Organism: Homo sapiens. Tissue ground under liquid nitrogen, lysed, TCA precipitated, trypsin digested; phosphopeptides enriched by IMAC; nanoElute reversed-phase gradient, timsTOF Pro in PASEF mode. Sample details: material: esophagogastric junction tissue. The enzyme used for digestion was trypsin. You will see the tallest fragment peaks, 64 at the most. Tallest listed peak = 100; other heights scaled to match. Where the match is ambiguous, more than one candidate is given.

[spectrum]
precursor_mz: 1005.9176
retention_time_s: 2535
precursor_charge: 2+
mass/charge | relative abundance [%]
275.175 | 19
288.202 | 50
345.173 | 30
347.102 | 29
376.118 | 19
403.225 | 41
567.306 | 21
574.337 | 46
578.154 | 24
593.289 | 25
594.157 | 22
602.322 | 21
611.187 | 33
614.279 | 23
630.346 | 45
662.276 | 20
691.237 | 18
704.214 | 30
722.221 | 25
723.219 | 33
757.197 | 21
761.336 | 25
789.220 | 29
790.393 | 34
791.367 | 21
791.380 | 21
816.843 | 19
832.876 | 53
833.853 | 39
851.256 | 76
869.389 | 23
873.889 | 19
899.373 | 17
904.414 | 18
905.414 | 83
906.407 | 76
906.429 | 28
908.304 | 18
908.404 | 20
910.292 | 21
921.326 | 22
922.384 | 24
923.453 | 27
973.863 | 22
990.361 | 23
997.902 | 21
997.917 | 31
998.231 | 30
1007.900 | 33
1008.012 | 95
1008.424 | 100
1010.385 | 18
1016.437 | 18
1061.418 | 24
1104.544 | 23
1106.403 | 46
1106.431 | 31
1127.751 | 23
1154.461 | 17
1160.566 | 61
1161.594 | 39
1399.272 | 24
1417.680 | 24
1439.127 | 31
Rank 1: DC(+57.02)AC(+57.02)SQEGVVDC(+57.02)GGIDLR [firm, 99%]
Molecular formula: C77H127N25O32S3
Theoretical neutral mass: 2009.8241 Da
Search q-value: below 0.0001
Protein: Podocan (PODN, Q7Z5L7)
Position in protein: 71-88
Organism: Homo sapiens
Observed mass: 2009.821 Da
Fragment assignments:
- 288.202: y2
- 347.102: b3
- 403.225: y3
- 594.157: b5
- 630.346: y6
- 704.214: b6-H2O
- 722.221: b6
- 790.393: y7
- 832.876: y15++
- 851.256: b7
- 905.414: y8
- 908.304: b8
- 1106.431: b10
- 1160.566: y11
- 1417.680: y13